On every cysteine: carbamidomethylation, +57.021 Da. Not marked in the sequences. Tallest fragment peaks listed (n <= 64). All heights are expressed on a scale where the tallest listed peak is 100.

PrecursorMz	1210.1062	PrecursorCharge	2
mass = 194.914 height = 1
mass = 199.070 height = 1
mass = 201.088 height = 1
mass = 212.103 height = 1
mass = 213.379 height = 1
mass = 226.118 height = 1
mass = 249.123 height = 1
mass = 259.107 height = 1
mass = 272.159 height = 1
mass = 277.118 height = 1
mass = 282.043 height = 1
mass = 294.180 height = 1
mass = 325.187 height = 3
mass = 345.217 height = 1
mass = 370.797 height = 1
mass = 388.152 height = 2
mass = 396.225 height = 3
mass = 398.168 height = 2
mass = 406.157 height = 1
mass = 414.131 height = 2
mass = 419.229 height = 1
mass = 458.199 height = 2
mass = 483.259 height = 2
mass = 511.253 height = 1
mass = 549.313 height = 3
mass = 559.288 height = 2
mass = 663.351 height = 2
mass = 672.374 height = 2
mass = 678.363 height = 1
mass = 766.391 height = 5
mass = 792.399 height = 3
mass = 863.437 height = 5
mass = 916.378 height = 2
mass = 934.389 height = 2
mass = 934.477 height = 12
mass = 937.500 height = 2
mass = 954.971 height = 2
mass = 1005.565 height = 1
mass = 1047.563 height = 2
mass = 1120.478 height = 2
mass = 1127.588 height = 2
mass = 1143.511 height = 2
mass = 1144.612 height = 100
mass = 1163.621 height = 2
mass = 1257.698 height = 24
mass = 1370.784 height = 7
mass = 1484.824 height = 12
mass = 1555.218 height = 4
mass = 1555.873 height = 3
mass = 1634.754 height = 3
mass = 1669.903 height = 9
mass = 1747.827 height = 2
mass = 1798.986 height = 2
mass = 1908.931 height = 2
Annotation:
  549.313 y4
  678.363 y5
  792.399 y6
  863.437 y7
  934.477 y8
  1047.563 y9
  1144.612 y10
  1257.698 y11
  1370.784 y12
  1484.824 y13
  1555.873 y14
  1669.903 y15
  277.118 b2
  406.157 b3
  934.389 b9
  1127.588 y10-NH3
  259.107 b2-H2O
  388.152 b3-H2O
  916.378 b9-H2O
  1143.511 b11-H2O
  249.123 a2
  201.088 internal EA
First choice: EFEAGSQNANLLPIAANEFNLR picked at isotope +1, probability 90%
Mods: none
Chemical formula: C106H164N30O35
Explained intensity: 77%
Backbone bonds with an ion: 14 of 21
Precursor neutral mass: 2418.198 Da (M+1 peak)

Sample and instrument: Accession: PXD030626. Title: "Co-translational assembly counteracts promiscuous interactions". Biological source: Saccharomyces cerevisiae. Sample conditions: material: affinity pull-down eluate. For digestion, trypsin was used. Instrument for these spectra: Orbitrap Fusion Lumos. Charge deconvolution was applied to those fragments whose charge was readable.